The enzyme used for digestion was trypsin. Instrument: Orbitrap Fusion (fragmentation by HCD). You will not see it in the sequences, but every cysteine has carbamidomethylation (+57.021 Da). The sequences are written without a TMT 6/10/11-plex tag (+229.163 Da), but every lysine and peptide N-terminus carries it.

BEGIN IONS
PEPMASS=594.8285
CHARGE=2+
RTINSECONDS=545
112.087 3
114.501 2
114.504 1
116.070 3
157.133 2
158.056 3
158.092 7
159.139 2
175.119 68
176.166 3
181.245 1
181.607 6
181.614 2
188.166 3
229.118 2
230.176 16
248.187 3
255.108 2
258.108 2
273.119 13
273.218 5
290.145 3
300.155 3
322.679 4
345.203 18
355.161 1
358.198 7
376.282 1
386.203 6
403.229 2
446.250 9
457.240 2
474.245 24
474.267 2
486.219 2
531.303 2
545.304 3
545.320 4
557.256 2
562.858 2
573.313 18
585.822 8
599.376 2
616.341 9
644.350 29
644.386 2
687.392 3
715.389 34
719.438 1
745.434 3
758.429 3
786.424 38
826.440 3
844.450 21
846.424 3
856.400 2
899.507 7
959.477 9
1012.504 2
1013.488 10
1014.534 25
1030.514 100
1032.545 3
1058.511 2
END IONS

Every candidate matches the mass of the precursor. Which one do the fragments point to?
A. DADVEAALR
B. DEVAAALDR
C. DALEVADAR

B. Matched b and y ions: 4 for A, 15 for B and 4 for C.

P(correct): 99%
Peak identities:
* 112.09 = imm(R-NH3)
* 158.09 = y1-NH3+
* 175.12 = y1+
* 229.12 = internal EV
* 273.12 = y2-NH3+
* 290.15 = y2+
* 300.16 = internal EVA
* 345.20 = b1+
* 386.20 = y3-NH3+
* 403.23 = y3+
* 446.25 = a2+
* 457.24 = y4-NH3+
* 474.25 = b2+
* 474.27 = y4+
* 545.30 = y5+
* 545.32 = a3+
* 573.31 = b3+
* 585.82 = p-H2O++
* 616.34 = y6+
* 644.35 = b4+
* 687.39 = a5+
* 715.39 = b5+
* 758.43 = a6+
* 786.42 = b6+
* 826.44 = y8-H2O+
* 844.45 = y8+
* 899.51 = b7+
* 1014.53 = b8+